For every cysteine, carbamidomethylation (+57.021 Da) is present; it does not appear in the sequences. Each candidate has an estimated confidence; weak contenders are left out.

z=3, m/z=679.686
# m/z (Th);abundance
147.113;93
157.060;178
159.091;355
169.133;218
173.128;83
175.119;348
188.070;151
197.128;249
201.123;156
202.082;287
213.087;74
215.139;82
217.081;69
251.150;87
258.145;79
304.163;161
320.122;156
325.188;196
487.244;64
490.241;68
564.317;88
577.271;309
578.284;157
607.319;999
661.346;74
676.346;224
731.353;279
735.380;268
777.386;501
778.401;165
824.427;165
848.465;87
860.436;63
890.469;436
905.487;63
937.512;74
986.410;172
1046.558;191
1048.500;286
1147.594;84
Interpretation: LHLEANPDTGVLTVSWER
ID confidence: 99%
Other candidates: none in contention
Calculated mass: 2036.0327 Da | Share of listed intensity explained: 50% | Bond coverage: 11 of 17 | Protein: Fibronectin (FN1, P02751) | Position in protein: 1180-1197 | Measured neutral mass: 2036.036 Da
Explained peaks: immonium W = 159.09, int TV-CO = 173.13, y1 = 175.12, int LT-H2O = 197.13, int TV = 201.12, int PD = 213.09, int LT = 215.14, int DT = 217.08, b2 = 251.15, int TGV = 258.15, y2 = 304.16, b9-H2O++ = 487.24, y3 = 490.24, b5 = 564.32, y4 = 577.27, y5 = 676.35, y6 = 777.39, y7 = 890.47, y9 = 1046.56, b10 = 1048.50

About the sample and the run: The origin of the sample is Homo sapiens. Experimental condition: material: saphenous vein tissue; clinical group: normal saphenous vein; extract: 4 M guanidine hydrochloride extract. Spectra were acquired by HCD fragmentation.